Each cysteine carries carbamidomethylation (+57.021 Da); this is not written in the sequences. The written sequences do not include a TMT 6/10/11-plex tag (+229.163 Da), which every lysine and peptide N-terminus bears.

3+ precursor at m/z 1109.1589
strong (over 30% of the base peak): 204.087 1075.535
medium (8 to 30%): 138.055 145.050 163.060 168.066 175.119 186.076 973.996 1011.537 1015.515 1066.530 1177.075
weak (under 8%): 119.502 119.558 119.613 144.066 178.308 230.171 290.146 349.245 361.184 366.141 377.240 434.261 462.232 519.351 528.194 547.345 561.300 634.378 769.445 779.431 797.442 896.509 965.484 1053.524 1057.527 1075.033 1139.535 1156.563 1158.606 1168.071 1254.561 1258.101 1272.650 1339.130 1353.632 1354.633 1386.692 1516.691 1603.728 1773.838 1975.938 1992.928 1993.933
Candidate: FGLSYVDFNN[+1378.4757]VTADR, 0.90
Molecular formula: C137[13C]4H218N23[15N]O67; Theoretical neutral mass: 3324.4494 Da; Precursor neutral mass: 3324.455 Da; Residues the ladder does not order: none
Peaks accounted for: HexNAc fragment oxonium (138.055) | HexNAc fragment oxonium (144.066) | HexNAc-2H2O oxonium (168.066) | y1 (175.119) | HexNAc-H2O oxonium (186.076) | HexNAc oxonium (204.087) | whole tag (230.171) | y2 (290.146) | a1 (349.245) | y3 (361.184) | HexHexNAc oxonium (366.141) | b1 (377.240) | b2 (434.261) | y4 (462.232) | a3 (519.351) | Hex2HexNAc oxonium (528.194) | b3 (547.345) | y5 (561.300) | b4 (634.378) | a5 (769.445) | b5-H2O (779.431) | b5 (797.442) | b6 (896.509) | Y0²⁺ (973.996) | b7 (1011.537) | Y1²⁺ (1075.535) | b8 (1158.606) | Y2²⁺ (1177.075) | Y3²⁺ (1258.101) | b9 (1272.650) | Y4²⁺ (1339.130) | b10 (1386.692)

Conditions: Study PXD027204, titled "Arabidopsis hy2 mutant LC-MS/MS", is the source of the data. Taxonomy: Arabidopsis thaliana. Recorded for this sample: strain: Col-4; material: seedlings; genotype: wild type; medium: half-strength Murashige and Skoog, 1% sucrose, agar; fraction: 5. enzyme=trypsin. Instrument: Orbitrap Fusion Lumos (fragmentation by HCD).